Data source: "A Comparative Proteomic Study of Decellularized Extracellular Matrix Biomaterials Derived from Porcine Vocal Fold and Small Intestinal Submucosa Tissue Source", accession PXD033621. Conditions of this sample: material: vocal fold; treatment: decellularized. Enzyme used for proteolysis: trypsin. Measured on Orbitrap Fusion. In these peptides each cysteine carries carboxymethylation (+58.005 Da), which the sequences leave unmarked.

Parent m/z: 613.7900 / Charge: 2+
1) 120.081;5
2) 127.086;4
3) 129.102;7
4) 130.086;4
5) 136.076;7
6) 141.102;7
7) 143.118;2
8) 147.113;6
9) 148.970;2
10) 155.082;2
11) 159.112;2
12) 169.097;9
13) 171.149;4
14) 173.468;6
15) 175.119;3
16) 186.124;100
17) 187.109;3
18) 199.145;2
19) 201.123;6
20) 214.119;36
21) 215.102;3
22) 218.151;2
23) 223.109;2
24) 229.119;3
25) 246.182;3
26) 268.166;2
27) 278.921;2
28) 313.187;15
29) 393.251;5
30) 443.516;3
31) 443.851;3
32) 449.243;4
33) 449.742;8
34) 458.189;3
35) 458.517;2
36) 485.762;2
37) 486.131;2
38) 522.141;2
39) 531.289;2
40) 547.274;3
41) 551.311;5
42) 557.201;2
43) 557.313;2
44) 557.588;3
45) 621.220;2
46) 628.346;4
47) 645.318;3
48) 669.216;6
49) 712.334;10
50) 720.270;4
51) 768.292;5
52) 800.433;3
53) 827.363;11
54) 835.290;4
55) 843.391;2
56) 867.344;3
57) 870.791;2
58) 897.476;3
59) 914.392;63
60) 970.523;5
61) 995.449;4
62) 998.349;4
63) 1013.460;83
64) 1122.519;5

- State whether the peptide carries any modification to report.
  No, none.

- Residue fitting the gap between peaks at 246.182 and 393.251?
  They sit 147.069 apart, and that matches phenylalanine (F) (residue mass 147.068).

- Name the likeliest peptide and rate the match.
  NVVSDCSAFVK
Confidence: high

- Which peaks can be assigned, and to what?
  - 147.113: y(1)
- 246.182: y(2)
- 393.251: y(3)
- 712.334: y(6)
- 827.363: y(7)
- 914.392: y(8)
- 1013.460: y(9)
- 214.119: b(2)
- 313.187: b(3)
- 129.102: y(1)-H2O
- 130.086: y(1)-NH3
- 995.449: y(9)-H2O
- 186.124: a(2)
- 159.112: int. VS-CO
- 169.097: int. VS-H2O
- 171.149: int. VV-CO
- 187.109: int. VS
- 199.145: int. VV
- 120.081: imm F

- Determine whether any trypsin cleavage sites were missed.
  None were missed.

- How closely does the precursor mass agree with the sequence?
  The expected m/z is 613.7897, making the error +0.5 ppm.